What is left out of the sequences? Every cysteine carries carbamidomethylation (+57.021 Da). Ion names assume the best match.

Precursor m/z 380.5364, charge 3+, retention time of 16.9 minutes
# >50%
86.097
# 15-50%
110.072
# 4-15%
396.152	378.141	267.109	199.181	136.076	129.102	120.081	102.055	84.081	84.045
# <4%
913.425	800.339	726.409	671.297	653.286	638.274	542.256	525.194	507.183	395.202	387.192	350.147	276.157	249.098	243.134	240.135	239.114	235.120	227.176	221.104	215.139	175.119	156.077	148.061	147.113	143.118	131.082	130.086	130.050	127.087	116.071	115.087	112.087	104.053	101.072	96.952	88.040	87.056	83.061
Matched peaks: 148.061 y1 +E, 276.157 y2 +K, 542.256 y4 +HE, 671.297 y5 +E, 800.339 y6 +E, 913.425 y7 +L, 227.176 b2 +IL, 130.050 y1-H2O, 387.192 y3-H2O, 653.286 y5-H2O, 199.181 a2, 215.139 internal LE-CO, 239.114 internal EH-CO, 243.134 internal LE, 249.098 internal EH-H2O, 267.109 internal EH, 378.141 internal EEH-H2O, 395.202 internal HEK, 396.152 internal EEH, 525.194 internal EEHE, 84.045 imm E-H2O, 84.081 imm K-NH3, 86.097 imm L/I, 102.055 imm E, 110.072 imm H
Rank 1: ILLEEHEKE
Est. probability: 90%
Modified residues: none; Chemical formula: C50H82N12O18; Calculated monoisotopic mass: 1138.5870 Da; Explained intensity: 77%; Cleavages seen: 6 of 8; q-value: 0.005; Measured neutral mass: 1138.587 Da

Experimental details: For digestion, trypsin was used. Acquired with HCD fragmentation.